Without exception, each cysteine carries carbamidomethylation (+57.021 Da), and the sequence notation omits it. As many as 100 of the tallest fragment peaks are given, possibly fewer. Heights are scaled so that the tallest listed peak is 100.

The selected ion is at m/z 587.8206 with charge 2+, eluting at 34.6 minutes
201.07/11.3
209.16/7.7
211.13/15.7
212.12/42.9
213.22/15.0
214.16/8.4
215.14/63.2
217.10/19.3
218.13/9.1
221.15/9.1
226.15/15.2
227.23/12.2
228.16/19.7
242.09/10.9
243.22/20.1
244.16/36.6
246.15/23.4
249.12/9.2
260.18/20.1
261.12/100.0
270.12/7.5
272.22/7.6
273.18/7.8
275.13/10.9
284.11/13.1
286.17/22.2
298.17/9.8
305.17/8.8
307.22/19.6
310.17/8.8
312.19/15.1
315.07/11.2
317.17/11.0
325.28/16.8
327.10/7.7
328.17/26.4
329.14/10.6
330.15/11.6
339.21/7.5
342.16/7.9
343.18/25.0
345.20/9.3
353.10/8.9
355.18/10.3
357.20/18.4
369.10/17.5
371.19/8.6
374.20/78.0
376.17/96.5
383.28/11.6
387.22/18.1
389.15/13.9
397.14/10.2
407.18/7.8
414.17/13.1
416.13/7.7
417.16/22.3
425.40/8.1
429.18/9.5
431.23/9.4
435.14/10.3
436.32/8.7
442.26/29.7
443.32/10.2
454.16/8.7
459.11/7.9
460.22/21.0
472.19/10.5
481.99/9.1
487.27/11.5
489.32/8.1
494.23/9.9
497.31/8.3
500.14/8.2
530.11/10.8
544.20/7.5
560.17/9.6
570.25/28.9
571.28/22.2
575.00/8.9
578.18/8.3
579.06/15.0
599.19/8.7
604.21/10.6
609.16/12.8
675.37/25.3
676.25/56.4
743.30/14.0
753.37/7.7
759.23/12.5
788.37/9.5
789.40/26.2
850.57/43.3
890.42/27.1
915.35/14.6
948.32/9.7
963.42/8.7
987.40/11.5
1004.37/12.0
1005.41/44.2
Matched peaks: {"y3": 275.13, "y6": 604.21, "y7": 675.37, "y8": 788.37, "y10": 1004.37, "b3": 286.17, "b4": 387.22, "b5": 500.14, "b4-H2O": 369.10, "a5": 472.19, "prec-H2O²⁺": 579.06}
Candidate sequences:
* VADTLASEIGAK, 0.90
PTMs: none
Molecular formula: C50H87N13O19
Error: +2.2 ppm
Matched intensity: 9%
Backbone bonds with an ion: 6 of 11
Protein: High-affinity zinc uptake system protein ZnuA (znuA, O34966)
Location: 268-279
Order not fixed by the main ion series: V1-A2, S7-I9, G10-K12

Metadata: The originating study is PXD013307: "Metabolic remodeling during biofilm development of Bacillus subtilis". Sampled organism(s): Bacillus subtilis subsp. subtilis NCIB 3610 = ATCC 6051 = DSM 10. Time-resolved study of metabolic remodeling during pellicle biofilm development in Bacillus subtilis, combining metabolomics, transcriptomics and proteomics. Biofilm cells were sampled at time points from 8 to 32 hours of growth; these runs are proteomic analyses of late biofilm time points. Experimental condition: strain: NCIB 3610; material: pellicle biofilm cells; time: 28 h. The proteins were cleaved with trypsin. Fragmentation used: HCD. Fragment tolerance: 0.5 m/z.